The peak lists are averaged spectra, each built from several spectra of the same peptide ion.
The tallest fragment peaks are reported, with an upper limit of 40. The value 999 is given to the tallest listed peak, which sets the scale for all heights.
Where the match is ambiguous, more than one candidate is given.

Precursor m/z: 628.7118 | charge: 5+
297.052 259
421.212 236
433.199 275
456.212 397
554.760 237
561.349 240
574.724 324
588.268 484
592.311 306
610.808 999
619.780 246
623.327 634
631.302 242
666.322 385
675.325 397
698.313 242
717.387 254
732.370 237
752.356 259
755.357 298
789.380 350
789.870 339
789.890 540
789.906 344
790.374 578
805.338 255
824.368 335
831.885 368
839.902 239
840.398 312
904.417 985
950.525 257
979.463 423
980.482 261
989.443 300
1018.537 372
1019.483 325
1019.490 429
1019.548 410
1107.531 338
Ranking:
1. IMIHQPLGGAQGQ[Deamidated]ETDLEIQANEMLHHK 45%
2. IMIHQPLGGAQ[Deamidated]GQETDLEIQANEMLHHK 45%
Fragment ions, taking the likeliest candidate:
y8 979.463
y9 1107.531
y10(2+) 610.808
y11(2+) 675.325
y13(2+) 789.380
y14(2+) 839.902
y15(2+) 904.417
b5 623.327
b10 1018.537
y11-H2O(2+) 666.322
y13(2+) M+1 789.870
y13(2+) M+1 789.890
y13(2+) M+2 790.374
y14(2+) M+1 840.398
y8 M+1 980.482
b10 M+1 1019.548

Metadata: In terms of species, the sample is from Zea mays. MS/MS fragmentation: CID.